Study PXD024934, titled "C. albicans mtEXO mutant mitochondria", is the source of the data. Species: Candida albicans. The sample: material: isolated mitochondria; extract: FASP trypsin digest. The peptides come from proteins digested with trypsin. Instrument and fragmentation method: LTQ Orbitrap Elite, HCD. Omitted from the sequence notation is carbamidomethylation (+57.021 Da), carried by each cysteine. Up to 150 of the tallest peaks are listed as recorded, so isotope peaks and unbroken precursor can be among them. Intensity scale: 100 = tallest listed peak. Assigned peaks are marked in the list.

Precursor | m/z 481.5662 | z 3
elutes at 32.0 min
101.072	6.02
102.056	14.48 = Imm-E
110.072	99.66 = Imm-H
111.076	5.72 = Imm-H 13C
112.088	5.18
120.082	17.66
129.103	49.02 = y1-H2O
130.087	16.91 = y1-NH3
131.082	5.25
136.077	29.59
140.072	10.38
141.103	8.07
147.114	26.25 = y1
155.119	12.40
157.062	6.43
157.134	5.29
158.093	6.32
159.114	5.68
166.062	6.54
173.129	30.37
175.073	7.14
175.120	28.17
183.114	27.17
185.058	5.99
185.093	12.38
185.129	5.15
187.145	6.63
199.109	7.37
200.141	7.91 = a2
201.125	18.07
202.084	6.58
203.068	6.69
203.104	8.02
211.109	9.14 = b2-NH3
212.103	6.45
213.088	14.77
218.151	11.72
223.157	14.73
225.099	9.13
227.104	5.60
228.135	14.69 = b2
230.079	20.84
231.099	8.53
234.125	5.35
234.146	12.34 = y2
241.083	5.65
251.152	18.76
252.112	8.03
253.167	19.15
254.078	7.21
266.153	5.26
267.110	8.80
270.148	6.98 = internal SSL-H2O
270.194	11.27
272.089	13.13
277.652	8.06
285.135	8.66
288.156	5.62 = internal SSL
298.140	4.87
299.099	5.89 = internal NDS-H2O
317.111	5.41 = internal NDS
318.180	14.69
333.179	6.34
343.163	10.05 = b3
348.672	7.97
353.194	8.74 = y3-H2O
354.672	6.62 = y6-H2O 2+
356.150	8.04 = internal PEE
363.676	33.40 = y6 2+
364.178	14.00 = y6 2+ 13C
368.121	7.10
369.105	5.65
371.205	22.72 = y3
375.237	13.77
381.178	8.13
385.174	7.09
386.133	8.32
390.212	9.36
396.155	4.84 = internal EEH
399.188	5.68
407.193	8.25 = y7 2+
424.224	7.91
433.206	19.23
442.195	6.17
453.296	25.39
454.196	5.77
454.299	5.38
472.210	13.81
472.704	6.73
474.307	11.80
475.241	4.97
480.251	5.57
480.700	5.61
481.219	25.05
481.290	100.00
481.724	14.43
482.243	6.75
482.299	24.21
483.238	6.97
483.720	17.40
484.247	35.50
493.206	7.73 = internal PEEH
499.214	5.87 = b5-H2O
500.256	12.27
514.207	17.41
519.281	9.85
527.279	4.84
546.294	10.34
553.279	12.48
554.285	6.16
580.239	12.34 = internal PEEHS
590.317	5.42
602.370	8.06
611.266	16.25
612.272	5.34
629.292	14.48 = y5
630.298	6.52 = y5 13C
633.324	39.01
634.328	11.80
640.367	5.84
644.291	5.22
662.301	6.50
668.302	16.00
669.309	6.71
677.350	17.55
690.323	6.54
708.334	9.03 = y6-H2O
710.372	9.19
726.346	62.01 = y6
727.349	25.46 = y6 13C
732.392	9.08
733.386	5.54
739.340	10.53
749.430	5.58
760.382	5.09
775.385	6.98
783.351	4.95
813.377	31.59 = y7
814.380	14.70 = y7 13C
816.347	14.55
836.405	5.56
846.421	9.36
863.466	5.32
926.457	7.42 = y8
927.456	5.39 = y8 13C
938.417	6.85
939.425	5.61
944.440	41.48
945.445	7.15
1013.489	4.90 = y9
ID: LNDSSLSPEEHSK
Chance of being right: 0.99
Modified residues: none
Formula: C59H95N17O25
Mass error: +5.7 ppm
Matched intensity: 31%
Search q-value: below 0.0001
Species: Candida albicans
Residues the ladder does not order: L1-N2